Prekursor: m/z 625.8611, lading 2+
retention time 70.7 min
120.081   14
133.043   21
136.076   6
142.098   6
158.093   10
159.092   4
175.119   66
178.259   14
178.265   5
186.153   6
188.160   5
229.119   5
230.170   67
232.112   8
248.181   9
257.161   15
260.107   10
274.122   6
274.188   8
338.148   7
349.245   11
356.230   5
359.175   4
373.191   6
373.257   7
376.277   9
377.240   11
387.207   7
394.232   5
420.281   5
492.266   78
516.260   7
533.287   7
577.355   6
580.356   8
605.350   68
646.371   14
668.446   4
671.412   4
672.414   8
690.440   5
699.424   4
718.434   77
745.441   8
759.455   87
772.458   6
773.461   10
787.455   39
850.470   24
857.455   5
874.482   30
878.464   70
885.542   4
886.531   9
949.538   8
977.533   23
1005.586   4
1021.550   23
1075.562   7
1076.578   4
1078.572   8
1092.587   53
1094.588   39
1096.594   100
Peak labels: 175.12 is y1 +R, 274.19 is y2 +V, 373.26 is y3 +V, 533.29 is y4 +C[+57.0215], 646.37 is y5 +L, 759.46 is y6 +I, 874.48 is y7 +D, 377.24 is b1 +[+229.1629]-F, 492.27 is b2 +D, 605.35 is b3 +I, 718.43 is b4 +L, 878.46 is b5 +C[+57.0215], 977.53 is b6 +V, 158.09 is y1-17, 257.16 is y2-17, 356.23 is y3-17, 516.26 is y4-17, 857.46 is y7-17, 349.25 is a1, 577.36 is a3, 690.44 is a4, 850.47 is a5, 949.54 is a6, 229.12 is internal-DI, 232.11 is internal-C[+57.0215]V-28, 260.11 is internal-C[+57.0215]V, 274.12 is internal-LC[+57.0215], 359.18 is internal-C[+57.0215]VV, 373.19 is internal-LC[+57.0215]V, 387.21 is internal-ILC[+57.0215], 120.08 is immonium F, 133.04 is immonium C(cam), 230.17 is cleaved tag
ID: [+229.1629]-FDILC[+57.0215]VVR - 0.99
PTMs: a TMT 6/10/11-plex tag on the N-terminus and carbamidomethylation on C5 | Theoretical neutral mass: 1249.7056 Da | Error: +1.7 ppm | Intensity explained: 65% | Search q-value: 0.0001

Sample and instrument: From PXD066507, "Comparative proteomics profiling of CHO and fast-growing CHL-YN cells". This one is from Cricetulus griseus. The sample: tmt channels: CHO-K1-IgG cells, CHL-YN-IgG cells, lung tissue (triplicates); fraction: 24. Protein digestion was performed with trypsin. Fragmentation was carried out by HCD, with Orbitrap Fusion Lumos as the instrument.